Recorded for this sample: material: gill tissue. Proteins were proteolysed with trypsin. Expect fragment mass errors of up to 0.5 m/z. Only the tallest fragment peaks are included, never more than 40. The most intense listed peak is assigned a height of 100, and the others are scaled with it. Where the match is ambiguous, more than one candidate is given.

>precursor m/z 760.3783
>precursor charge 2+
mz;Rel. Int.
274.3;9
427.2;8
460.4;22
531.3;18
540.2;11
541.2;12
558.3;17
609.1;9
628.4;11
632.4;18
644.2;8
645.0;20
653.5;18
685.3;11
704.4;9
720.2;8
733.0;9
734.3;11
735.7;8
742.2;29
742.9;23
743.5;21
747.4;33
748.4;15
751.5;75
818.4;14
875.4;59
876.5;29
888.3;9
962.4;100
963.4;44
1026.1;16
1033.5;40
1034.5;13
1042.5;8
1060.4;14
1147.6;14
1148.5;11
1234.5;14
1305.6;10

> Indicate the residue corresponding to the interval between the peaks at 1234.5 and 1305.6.
A residue mass of 71.0, that of alanine (A), matches the observed gap of 71.1.

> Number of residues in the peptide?
Length: 15 residues.

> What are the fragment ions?
274.3 [y2 +VR] | 460.4 [y3 +W] | 531.3 [y4 +A] | 632.4 [y5 +T] | 747.4 [y6 +D] | 818.4 [y7 +A] | 875.4 [y8 +G] | 962.4 [y9 +S] | 1033.5 [y10 +A] | 1147.6 [y11 +N] | 1234.5 [y12 +S] | 1305.6 [y13 +A] | 653.5 [y13(2+)] | 558.3 [b6] | 888.3 [b10] | 1060.4 [b12 +TA] | 644.2 [y13-18(2+)] | 540.2 [b6-18] | 541.2 [b6-17] | 685.3 [b8-17] | 1042.5 [b12-18] | 751.5 [precursor-18(2+)] | 748.4 [y6 M+1] | 876.5 [y8 M+1] | 963.4 [y9 M+1] | 1034.5 [y10 M+1] | 1148.5 [y11 M+1]

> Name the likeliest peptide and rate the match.
- ITASNASGADTAWVR | 99%

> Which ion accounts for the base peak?
Identity of m/z 962.4: y9 - the last 9 residues (SGADTAWVR), charge 1+.

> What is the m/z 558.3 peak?
m/z 558.3 is identified as b6, representing the first 6 residues (ITASNA), charge 1+.